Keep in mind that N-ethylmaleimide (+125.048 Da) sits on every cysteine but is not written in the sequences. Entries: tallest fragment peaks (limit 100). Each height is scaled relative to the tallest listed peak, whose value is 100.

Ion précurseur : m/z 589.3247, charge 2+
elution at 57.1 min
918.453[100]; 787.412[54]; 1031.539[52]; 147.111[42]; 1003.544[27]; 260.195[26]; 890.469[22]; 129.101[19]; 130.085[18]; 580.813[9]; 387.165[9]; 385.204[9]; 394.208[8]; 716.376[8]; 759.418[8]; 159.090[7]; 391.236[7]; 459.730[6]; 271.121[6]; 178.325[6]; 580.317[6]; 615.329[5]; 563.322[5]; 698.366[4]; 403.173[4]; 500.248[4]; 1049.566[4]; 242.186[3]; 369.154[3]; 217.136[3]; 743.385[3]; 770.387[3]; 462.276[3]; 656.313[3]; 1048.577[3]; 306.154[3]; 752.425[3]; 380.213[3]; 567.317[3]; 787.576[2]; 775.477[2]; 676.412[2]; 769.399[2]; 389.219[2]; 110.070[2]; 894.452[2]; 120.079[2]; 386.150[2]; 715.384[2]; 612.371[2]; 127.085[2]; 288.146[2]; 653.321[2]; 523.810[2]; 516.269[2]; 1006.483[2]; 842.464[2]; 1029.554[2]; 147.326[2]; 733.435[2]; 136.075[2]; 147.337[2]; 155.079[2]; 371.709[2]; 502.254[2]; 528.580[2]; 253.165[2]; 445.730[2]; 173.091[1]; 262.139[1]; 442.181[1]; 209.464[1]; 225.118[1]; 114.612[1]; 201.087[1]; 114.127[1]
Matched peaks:
129.101: y1-H2O
130.085: y1-NH3
147.111: y1
173.091: internal TA
242.186: y2-H2O
260.195: y2
271.121: b2-NH3
288.146: b2
385.204: b7-H2O^2
386.150: b3-NH3
391.236: y3
394.208: b7^2
403.173: b3
459.730: b8^2
462.276: y4
502.254: b4
516.269: b9^2
523.810: y9^2
563.322: y5
580.317: prec-H2O^2
580.813: prec-NH3^2
615.329: b5
676.412: y6
698.366: b6-H2O
716.376: b6
759.418: a7
769.399: b7-H2O
770.387: b7-NH3
775.477: y7
787.412: b7
918.453: b8
1003.544: a9
1031.539: b9
ID: MRDVLTAMIK
How sure: 0.99
Chemical formula: C50H92N14O14S2
Calculated monoisotopic mass: 1176.6359 Da
Precursor mass error: -0.9 ppm
Share of listed intensity explained: 78%
Bonds covered: 9 of 9
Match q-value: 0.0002
Neutral mass: 1176.635 Da

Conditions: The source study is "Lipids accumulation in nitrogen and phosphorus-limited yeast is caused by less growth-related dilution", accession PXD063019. Organisms in this study: Yarrowia lipolytica and Rhodotorula toruloides. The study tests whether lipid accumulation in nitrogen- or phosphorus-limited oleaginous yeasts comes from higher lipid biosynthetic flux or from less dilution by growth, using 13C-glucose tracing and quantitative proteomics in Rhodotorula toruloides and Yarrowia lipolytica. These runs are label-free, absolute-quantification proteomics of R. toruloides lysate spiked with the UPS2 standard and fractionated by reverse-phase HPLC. Sample details: strain: IFO0880; material: cells; method: label-free data-dependent acquisition, Orbitrap Fusion Lumos. The proteins had been digested by trypsin. These are HCD spectra.